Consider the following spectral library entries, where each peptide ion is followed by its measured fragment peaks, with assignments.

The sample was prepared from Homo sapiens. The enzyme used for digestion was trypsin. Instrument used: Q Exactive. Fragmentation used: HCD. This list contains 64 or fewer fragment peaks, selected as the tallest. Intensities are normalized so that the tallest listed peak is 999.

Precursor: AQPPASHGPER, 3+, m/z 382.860
425.7125 / 999 = y8 2+
474.2390 / 814 = y9 2+
850.4183 / 546 = y8
183.0768 / 493 = b2-NH3
110.0715 / 471 = immonium H
200.1034 / 457 = b2
458.2368 / 335 = y4
175.1192 / 322 = y1
753.3656 / 284 = y7
166.0499 / 255
682.3268 / 241 = y6
187.1443 / 214
316.4952 / 185 = y9 3+
129.1026 / 182
341.6675 / 148 = y6 2+
595.2946 / 139 = y5
377.1856 / 139 = y7 2+
141.1024 / 130 = internal PA-CO
169.0975 / 126 = internal PA
298.1514 / 104 = y5 2+
401.2167 / 95 = y3
551.2232 / 92
155.0816 / 87 = internal GP
487.2263 / 84
416.7066 / 80 = y8-H2O 2+
126.0556 / 79
124.0395 / 76
136.0761 / 75
651.3228 / 72
417.2138 / 67
102.0552 / 63 = immonium E
416.2253 / 62
225.0986 / 61 = internal SH
237.1346 / 60
129.0663 / 59
185.0923 / 58
365.1949 / 57
353.1826 / 56 = internal PPAS
400.1948 / 56
120.0808 / 55
147.1127 / 55
628.3455 / 51
172.1089 / 49 = a2
266.1518 / 49 = internal PPA
101.0710 / 48 = immonium Q
230.1140 / 47
113.0710 / 47
115.0866 / 46
359.2008 / 46
231.6274 / 45
258.1558 / 44
393.1884 / 44 = internal PASH
112.0873 / 43 = immonium R-NH3
209.1407 / 42
195.1134 / 42 = internal PP
256.1306 / 42 = internal PAS
364.1660 / 40
465.2331 / 39 = y9-H2O 2+
209.0934 / 38
181.0979 / 38
116.0711 / 37
167.1187 / 37 = internal PP-CO
127.0870 / 36 = internal GP-CO
130.0866 / 36
Confidence in the match: secure, 99%

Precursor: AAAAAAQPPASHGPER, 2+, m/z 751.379
947.4710 / 999 = y9
356.1935 / 258 = b5
285.1561 / 216 = b4
214.1189 / 175 = b3
427.2306 / 167 = b6
474.2392 / 157 = y9 2+
1146.5673 / 134 = y11
1075.5300 / 127 = y10
850.4188 / 97 = y8
311.1718 / 78
328.1985 / 70 = a5
143.0818 / 67 = b2
555.2896 / 66 = b7
1217.6055 / 65 = y12
257.1610 / 56 = a4
924.9642 / 55
1058.5050 / 55 = y10-NH3
484.2527 / 55
783.8973 / 50
529.7571 / 49 = y10-NH3 2+
382.2091 / 49
399.2355 / 47 = a6
169.0974 / 46 = internal PA
458.2366 / 40 = y4
240.1347 / 38
444.2573 / 36
930.4506 / 36 = y9-NH3
467.2260 / 35
413.2149 / 31
874.3712 / 30
342.1775 / 30 = internal AAAQ
115.0869 / 26 = a2
271.1405 / 26 = internal AAQ
529.2629 / 25 = y10-H2O 2+
200.1032 / 25 = internal AQ
595.2961 / 24 = y5
396.1861 / 24
929.4615 / 23 = y9-H2O
101.0711 / 23 = immonium Q
682.3284 / 23 = y6
133.0611 / 22
439.2309 / 20
1115.5154 / 20
175.1193 / 18 = y1
538.2664 / 18 = y10 2+
609.3057 / 17 = y12 2+
769.8984 / 17
510.2689 / 17
283.1404 / 16
291.1302 / 16
1129.5424 / 16 = y11-NH3
702.3612 / 16
1057.5225 / 15 = y10-H2O
313.1504 / 14
860.9339 / 14
774.8940 / 14
401.2153 / 14 = y3
742.8715 / 13 = p-NH3 2+
644.8259 / 13 = y13 2+
773.3607 / 13
272.1734 / 13
425.7126 / 12 = y8 2+
1288.6461 / 12 = y13
753.3645 / 12 = y7
Confidence in the match: secure, 99%